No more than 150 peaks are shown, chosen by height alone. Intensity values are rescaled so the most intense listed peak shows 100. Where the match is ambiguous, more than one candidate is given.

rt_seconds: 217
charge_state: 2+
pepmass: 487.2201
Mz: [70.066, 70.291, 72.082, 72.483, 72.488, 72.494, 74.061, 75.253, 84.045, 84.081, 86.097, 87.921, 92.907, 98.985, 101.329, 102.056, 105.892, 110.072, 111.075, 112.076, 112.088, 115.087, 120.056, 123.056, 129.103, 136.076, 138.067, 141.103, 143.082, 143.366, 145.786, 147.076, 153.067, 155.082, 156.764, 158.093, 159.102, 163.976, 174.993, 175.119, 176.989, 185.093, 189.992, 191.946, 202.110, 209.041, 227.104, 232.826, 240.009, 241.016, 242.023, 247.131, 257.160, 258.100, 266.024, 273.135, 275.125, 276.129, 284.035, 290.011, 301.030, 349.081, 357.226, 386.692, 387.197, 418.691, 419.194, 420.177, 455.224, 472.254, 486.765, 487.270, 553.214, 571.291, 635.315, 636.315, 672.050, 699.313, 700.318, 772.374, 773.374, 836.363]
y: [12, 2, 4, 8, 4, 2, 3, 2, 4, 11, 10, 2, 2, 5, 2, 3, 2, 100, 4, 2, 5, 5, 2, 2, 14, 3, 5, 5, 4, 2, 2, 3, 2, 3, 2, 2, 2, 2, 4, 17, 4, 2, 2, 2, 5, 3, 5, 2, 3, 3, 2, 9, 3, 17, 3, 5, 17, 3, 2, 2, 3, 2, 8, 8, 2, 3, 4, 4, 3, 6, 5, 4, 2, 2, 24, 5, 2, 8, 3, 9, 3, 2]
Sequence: HHYDM(ox)VR
Certainty: confident, 98%
Mods: oxidation on M5 | Chemical formula: C41H60N14O12S | Calculated mass: 972.4236 Da | Matched intensity: 53% | Backbone bonds with an ion: 4 of 6 | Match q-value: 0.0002 | Observed mass: 972.426 Da
Peak identities:
- imm V, 72.082
- imm H, 110.072
- imm H M+1, 111.075
- imm R-NH3, 112.088
- imm Y, 136.076
- y1-NH3, 158.093
- y1, 175.119
- a2, 247.131
- y2-NH3, 257.160
- b2, 275.125
- b2 M+1, 276.129
- y3-CH4SO, 357.226
- y6-CH4SO 2+, 386.692
- y6 2+, 418.691
- b3-H2O, 420.177
- y4-CH4SO, 472.254
- b4, 553.214
- y5-CH4SO, 635.315
- y5-CH4SO M+1, 636.315
- y5, 699.313
- y5 M+1, 700.318
- y6-CH4SO, 772.374
- y6-CH4SO M+1, 773.374
- y6, 836.363

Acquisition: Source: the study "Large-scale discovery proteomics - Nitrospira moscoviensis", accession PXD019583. Sample organism: Nitrospira moscoviensis. The sample: strain: M-1; genome: NZ_CP011801.1; material: cells; medium: NOB mineral salts medium with nitrite; setting: membrane bioreactor, steady state; extract: membrane protein fraction (DDM solubilised). Proteolytic enzyme: trypsin. Instrument = Q Exactive.